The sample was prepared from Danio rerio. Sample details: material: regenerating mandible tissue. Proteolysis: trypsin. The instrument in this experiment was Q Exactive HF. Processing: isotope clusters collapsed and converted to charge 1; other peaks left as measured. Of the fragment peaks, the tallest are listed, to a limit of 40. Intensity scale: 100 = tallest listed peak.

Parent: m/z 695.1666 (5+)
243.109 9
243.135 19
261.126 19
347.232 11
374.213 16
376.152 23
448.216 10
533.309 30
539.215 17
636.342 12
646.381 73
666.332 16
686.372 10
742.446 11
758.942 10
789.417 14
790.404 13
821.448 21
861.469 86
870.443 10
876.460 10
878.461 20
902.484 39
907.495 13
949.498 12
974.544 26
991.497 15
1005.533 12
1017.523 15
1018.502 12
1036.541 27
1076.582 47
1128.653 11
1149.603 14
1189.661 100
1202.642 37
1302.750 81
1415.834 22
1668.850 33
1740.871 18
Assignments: y3 +TVK (347.232), y6 +GEI (646.381), y8 +SQ (861.469), y9 +I (974.544), y11 +PM (1202.642), y15 (1740.871), b9 (1005.533), b10 +A (1076.582), b11 +L (1189.661), b12 +L (1302.750), b13 +I (1415.834), b14++ +T (758.942), internal EL (243.135), internal PY (261.126), internal PYD (376.152), internal PYDY (539.215)
Proposed peptide: TGHKPELLEALLITTNPYDYPMISQGEITVK
Probability: 90%
Lower-ranked matches: none found
Elemental formula: C157H251N37O49S | Precursor error: -1.2 ppm | Share of listed intensity explained: 60% | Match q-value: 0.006 | Observed mass: 3470.797 Da | Order not shown by the fragments: T1-E9, T15-N16, P17-Y20, P21-M22, S24-Q25, G26-I28, T29-K31